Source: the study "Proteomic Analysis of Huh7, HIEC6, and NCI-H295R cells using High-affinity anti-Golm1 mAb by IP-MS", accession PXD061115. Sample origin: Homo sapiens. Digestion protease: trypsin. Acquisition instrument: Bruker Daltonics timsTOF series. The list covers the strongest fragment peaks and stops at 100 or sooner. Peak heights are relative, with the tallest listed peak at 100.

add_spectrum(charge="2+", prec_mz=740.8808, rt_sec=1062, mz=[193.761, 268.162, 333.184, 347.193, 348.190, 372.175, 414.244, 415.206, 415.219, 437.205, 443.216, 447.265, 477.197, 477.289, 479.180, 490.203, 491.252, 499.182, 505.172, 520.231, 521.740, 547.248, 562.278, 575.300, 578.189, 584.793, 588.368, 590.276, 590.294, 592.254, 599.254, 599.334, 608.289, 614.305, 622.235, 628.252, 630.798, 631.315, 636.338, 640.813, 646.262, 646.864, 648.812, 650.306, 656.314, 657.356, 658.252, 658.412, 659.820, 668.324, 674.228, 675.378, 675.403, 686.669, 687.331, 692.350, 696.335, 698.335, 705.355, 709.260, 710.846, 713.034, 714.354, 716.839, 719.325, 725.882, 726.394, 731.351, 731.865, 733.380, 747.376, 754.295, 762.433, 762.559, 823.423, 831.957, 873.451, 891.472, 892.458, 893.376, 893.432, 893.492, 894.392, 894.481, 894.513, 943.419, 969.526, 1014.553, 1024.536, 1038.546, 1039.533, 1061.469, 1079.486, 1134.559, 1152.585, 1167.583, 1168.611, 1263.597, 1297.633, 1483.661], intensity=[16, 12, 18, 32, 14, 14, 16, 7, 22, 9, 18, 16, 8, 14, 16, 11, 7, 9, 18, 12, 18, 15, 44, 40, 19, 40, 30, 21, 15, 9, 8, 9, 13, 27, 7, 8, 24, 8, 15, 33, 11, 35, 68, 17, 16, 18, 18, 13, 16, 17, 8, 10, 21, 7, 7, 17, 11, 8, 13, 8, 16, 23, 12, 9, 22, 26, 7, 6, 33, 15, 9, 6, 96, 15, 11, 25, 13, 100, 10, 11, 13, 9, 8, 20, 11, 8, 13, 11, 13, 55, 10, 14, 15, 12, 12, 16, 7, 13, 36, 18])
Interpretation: AIEEFESSLKEAK, probability 0.99
Mods: none | Calculated mass: 1479.7457 Da | Bond coverage: 10 of 12 | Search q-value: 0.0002 | Source protein: Dystonin (DST, Q03001) | Measured neutral mass: 1479.747 Da
Interpreted peaks: y3 347.193; int(IEE) 372.175; a4 415.219; b4 443.216; y10-H2O(2+) 575.300; y5 588.368; b5 590.276; y11(2+) 648.812; y6 675.403; y12(2+) 705.355; b6 719.325; prec-H2O(2+) 731.865; y7 762.433; y8-H2O 873.451; y8 891.472; b8 893.376; y9 1038.546; b10 1134.559; y10 1167.583; b11 1263.597